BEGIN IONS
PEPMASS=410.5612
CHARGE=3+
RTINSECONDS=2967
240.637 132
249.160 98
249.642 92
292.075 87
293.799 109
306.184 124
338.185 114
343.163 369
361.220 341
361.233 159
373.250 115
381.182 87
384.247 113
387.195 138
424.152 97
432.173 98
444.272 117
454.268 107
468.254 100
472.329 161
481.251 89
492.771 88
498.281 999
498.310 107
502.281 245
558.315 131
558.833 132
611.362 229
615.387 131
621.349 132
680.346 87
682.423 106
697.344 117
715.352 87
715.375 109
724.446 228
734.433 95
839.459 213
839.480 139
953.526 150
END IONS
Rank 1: YLNDLIHSVR (0.99)
Mass error: +4.3 ppm
Intensity explained: 52%
Protein: A-kinase anchor protein 10, mitochondrial (AKAP10, O43572)
Observed mass: 1228.662 Da
Fragment ions: y(4)-H2O(2+) = 240.637, a(2) = 249.160, y(4)(2+) = 249.642, y(5)(2+) = 306.184, internal-IHS = 338.185, internal-LND = 343.163, y(3) = 361.220, y(8)-H2O(2+) = 468.254, y(4)-NH3 = 481.251, y(4) = 498.281, y(5) = 611.362, b(6)-NH3 = 715.375, y(6) = 724.446, y(7) = 839.480, y(8) = 953.526

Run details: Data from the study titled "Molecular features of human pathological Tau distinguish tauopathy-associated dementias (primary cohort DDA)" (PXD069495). Material from Homo sapiens was analysed. The sample: material: cerebral cortex; clinical group: chronic traumatic encephalopathy; extract: sarkosyl-insoluble fraction. Protease used: trypsin. Mass spectrometer: timsTOF Pro.